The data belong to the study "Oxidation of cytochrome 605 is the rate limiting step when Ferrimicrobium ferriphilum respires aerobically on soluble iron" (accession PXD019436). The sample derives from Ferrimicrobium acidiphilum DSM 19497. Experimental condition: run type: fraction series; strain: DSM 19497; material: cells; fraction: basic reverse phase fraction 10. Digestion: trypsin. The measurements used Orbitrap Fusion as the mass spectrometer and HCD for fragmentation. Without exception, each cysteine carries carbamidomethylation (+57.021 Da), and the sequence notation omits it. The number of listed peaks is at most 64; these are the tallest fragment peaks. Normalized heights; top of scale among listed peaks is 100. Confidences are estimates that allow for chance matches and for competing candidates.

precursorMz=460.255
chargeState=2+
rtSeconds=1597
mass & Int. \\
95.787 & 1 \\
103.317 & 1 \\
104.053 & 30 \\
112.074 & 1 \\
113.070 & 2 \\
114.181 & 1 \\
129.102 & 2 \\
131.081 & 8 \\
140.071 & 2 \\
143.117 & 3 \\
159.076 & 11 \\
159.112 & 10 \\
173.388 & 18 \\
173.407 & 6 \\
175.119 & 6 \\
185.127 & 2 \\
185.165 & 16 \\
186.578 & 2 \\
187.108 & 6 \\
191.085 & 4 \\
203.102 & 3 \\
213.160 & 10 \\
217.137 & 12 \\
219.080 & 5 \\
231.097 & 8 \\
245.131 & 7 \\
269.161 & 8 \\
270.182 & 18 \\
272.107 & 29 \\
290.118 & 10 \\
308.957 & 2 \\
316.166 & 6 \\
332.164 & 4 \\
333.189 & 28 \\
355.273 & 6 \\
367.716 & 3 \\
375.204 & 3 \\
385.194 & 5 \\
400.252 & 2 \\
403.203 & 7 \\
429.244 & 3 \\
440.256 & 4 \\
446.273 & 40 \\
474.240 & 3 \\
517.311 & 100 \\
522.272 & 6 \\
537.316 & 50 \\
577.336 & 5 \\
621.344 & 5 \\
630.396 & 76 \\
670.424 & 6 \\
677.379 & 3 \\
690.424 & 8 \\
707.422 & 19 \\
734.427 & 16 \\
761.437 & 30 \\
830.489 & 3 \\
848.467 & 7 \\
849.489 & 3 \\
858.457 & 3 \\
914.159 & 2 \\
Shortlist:
* ASMLALGTR | secure
Matched intensity: 62% | Cleavages seen: 7 of 8 | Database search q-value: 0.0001 | Protein: Haloacid dehalogenase-like hydrolase (FEAC_12900, A0A0D8FUL7) | Protein positions: 20-28 | Organism: Ferrimicrobium acidiphilum | Measured neutral mass: 918.495 Da | Stretches of unproven order: G7-T8
Fragment matches: y5 517.311, y6 630.396, y4 446.273, imm. M 104.053, y7 761.437, b3-H2O 272.107, y3 333.189, internal ML-CO 217.137, b2 159.076, b3 290.118, a2 131.081, internal ML 245.131, b4 403.203, y8 848.467, y1 175.119, y3-NH3 316.166, internal SM 219.080, b4-H2O 385.194, internal SML 332.164, internal SM-CO 191.085, b5 474.240, y4-NH3 429.244, internal LA 185.127